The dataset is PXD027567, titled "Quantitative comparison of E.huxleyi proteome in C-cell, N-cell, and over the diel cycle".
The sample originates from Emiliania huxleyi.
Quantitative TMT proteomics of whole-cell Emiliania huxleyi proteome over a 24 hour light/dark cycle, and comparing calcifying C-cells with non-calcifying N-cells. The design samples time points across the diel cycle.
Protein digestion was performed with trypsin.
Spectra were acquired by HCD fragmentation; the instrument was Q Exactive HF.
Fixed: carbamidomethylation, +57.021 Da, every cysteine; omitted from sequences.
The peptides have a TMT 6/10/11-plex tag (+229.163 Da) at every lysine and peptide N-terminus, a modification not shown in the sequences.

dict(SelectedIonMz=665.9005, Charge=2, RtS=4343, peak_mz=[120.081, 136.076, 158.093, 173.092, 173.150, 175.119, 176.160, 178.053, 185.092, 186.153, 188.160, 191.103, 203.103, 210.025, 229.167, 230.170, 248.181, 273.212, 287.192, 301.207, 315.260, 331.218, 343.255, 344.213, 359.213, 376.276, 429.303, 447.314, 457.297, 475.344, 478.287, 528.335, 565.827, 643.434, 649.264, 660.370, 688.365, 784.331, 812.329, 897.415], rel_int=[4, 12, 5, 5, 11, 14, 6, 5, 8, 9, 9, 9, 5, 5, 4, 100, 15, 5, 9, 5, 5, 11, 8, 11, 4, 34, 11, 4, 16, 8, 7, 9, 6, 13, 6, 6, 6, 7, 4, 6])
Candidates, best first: {"GGLACPAVK": "very high, 99%"}
Chemical formula: C53[13C]8H105N13[15N]2O15S | Calculated monoisotopic mass: 1329.7844 Da | Share of listed intensity explained: 52% | Backbone bonds with an ion: 7 of 8 | Measured neutral mass: 1329.786 Da | Order not fixed by the main ion series: P6-A7
Explained peaks:
230.170  whole tag
287.192  b1
344.213  b2
376.276  y1
429.303  a3
457.297  b3
475.344  y2
528.335  b4
643.434  y4
660.370  a5
688.365  b5